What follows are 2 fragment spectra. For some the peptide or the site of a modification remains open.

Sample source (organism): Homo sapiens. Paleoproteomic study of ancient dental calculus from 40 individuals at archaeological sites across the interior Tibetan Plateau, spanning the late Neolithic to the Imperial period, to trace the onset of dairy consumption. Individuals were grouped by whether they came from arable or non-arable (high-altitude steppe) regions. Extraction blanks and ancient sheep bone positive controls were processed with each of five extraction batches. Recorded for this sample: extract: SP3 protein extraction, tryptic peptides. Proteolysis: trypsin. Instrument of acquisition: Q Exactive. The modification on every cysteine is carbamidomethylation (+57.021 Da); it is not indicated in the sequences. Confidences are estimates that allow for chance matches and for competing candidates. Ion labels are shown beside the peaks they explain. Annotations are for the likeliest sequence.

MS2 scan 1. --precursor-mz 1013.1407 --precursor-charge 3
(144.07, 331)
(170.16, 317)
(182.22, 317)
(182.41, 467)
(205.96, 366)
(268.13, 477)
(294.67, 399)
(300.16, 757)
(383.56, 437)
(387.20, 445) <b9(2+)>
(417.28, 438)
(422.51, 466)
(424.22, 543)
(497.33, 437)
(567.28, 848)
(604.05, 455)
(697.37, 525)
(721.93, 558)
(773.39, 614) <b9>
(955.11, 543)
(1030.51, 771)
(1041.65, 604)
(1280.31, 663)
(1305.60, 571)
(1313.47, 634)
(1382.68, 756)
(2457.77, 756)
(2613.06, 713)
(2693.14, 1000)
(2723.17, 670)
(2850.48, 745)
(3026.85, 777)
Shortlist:
1. AGGSSSARVSAGGSSFSSGSRCGLGGSSAQGFR at M+1: less likely, 35%

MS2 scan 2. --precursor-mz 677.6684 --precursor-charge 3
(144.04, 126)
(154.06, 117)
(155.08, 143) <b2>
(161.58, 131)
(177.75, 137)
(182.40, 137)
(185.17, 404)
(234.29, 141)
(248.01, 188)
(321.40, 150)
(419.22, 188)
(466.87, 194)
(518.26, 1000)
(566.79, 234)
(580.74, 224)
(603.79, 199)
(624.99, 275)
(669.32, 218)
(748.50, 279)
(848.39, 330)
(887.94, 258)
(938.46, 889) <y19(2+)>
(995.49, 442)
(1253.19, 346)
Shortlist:
1. GPPGPQGPAGEQGPRGDRGDK at M+1: about even, 45%